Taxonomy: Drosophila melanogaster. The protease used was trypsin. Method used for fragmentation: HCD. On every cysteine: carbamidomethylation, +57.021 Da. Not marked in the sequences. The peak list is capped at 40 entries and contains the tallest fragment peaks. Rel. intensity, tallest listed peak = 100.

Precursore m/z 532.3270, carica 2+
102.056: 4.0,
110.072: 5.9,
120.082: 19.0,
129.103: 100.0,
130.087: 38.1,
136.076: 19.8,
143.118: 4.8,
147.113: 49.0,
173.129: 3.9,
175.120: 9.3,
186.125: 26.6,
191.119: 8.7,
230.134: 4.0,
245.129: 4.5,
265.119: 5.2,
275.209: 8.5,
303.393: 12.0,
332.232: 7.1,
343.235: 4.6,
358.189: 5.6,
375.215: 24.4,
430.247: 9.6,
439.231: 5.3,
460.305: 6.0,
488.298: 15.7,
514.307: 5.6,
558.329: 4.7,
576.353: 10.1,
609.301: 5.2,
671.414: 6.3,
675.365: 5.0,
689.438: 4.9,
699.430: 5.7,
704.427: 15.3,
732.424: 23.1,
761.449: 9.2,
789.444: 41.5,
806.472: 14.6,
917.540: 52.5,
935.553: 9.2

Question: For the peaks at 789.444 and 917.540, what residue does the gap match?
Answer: The match is lysine (K): gap 128.096, residue mass 128.095.

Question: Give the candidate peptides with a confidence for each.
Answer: AFRIPFGKK (99%)

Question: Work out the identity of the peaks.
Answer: immonium F at 120.08, y1-H2O at 129.10, y1-NH3 at 130.09, y1 at 147.11, int(GK) at 186.13, a2 at 191.12, int(PF) at 245.13, y2 at 275.21, y3 at 332.23, b3-NH3 at 358.19, b3 at 375.22, int(PFGK) at 430.25, a4 at 460.31, b4 at 488.30, y5 at 576.35, y6 at 689.44, a6 at 704.43, b6 at 732.42, a7 at 761.45, b7 at 789.44, b8 at 917.54

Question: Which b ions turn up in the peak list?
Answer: b3, b4, b6, b7 and b8.

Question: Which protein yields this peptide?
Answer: GEO11443p1 (UQCR-6.4, Q500Y7), residues 2 to 10.

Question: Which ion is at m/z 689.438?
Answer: The peak at m/z 689.438 comes from y6, that is, the last 6 residues (IPFGKK), charge 1+.